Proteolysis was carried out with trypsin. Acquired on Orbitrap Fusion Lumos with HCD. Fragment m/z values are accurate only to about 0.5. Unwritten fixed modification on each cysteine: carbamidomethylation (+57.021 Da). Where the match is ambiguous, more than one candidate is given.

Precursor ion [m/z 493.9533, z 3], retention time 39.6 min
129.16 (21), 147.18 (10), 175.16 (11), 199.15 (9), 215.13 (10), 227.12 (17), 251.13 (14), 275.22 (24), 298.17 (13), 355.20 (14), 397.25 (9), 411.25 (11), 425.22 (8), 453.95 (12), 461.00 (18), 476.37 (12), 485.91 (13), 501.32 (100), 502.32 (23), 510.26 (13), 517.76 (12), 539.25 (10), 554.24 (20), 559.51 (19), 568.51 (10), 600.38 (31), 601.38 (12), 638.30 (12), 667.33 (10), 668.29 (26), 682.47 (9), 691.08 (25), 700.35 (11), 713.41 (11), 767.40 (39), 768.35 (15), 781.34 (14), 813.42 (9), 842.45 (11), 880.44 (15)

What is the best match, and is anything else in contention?
VPEALQEIVPEKK
Estimated confidence: 99%
Not ruled out: none

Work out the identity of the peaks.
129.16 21 ?
147.18 10 y1
175.16 11 ?
199.15 9 ?
215.13 10 ?
227.12 17 ?
251.13 14 y4++
275.22 24 y2
298.17 13 a3
355.20 14 ?
397.25 9 b4
411.25 11 ?
425.22 8 ?
453.95 12 ?
461.00 18 ?
476.37 12 ?
485.91 13 y8++
501.32 100 y4
502.32 23 y4 M+1
510.26 13 b5
517.76 12 ?
539.25 10 ?
554.24 20 ?
559.51 19 ?
568.51 10 ?
600.38 31 y5
601.38 12 y5 M+1
638.30 12 b6
667.33 10 b12++
668.29 26 ?
682.47 9 ?
691.08 25 y12++
700.35 11 ?
713.41 11 y6
767.40 39 b7
768.35 15 b7 M+1
781.34 14 ?
813.42 9 ?
842.45 11 y7
880.44 15 b8

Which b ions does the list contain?
b4, b5, b6, b7, b8 and b12.

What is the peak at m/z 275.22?
The m/z 275.22 peak is y2, meaning the last 2 residues (KK), charge 1+.